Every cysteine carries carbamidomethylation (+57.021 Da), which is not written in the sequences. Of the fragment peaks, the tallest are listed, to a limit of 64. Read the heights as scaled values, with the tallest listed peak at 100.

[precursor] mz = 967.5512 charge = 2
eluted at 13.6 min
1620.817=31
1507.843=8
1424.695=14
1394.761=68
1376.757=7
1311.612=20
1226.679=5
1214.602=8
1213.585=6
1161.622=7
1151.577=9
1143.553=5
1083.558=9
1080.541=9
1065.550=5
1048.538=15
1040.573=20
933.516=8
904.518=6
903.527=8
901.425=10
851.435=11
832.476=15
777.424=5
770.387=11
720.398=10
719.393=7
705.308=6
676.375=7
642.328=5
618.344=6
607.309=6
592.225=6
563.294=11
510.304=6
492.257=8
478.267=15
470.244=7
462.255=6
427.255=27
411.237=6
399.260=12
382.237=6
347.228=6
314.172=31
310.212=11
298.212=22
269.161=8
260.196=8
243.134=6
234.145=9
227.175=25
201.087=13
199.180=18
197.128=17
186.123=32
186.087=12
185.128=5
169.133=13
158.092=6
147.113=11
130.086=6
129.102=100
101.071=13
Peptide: LLAELPASVHALTGVDLSK, near certain, 99%
Formula: C87H148N22O27 | Precursor mass error: -0.3 ppm | Backbone bonds with an ion: 13 of 18 | Observed mass: 1933.088 Da | Order not shown by the fragments: P6-A7, S8-V9, H10-A11, G14-V15
Peak assignments:
147.113 → y1
234.145 → y2
347.228 → y3
462.255 → y4
618.344 → y6
719.393 → y7
832.476 → y8
1040.573 → y10
1226.679 → y12
1394.761 → y14
1507.843 → y15
227.175 → b2
298.212 → b3
427.255 → b4
129.102 → y1-18
130.086 → y1-17
1376.757 → y14-18
199.180 → a2
399.260 → a4
314.172 → internal LAE
492.257 → internal PASVH
563.294 → internal PASVHA

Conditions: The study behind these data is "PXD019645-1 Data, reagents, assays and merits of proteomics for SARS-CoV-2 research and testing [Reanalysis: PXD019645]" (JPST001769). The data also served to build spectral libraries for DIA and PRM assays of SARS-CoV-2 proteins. The proteins had been digested by trypsin. Spectra were acquired on Orbitrap Fusion Lumos.